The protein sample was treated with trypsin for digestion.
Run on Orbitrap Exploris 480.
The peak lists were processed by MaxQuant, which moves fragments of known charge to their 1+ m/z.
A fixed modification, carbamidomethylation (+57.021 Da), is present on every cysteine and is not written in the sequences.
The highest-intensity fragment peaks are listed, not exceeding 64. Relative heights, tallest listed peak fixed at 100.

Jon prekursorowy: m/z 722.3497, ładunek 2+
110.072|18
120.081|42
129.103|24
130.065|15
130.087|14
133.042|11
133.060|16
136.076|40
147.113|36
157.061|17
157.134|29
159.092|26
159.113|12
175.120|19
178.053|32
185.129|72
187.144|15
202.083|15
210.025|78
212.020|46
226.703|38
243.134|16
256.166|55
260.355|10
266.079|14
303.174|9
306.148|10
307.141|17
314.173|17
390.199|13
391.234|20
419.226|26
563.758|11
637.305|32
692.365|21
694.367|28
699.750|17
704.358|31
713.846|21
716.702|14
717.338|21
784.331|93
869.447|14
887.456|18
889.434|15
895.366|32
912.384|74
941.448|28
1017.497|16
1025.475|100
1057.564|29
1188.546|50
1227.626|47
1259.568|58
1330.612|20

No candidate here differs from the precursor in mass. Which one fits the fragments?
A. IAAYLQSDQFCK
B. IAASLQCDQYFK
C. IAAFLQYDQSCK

Chosen: A (IAAYLQSDQFCK). Compare the matched b and y ions: 11 for A, 6 for B and 7 for C.

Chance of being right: 99%
Peak identities: 120.081 is immonium F, 129.103 is y1-H2O, 130.087 is y1-NH3, 133.042 is immonium C(cam), 136.076 is immonium Y, 147.113 is y1, 157.134 is a2, 185.129 is b2, 256.166 is b3, 306.148 is int AAY, 307.141 is y2, 391.234 is a4, 419.226 is b4, 713.846 is prec-NH3^2, 784.331 is y6, 895.366 is y7-NH3, 912.384 is y7, 1025.475 is y8, 1188.546 is y9, 1259.568 is y10, 1330.612 is y11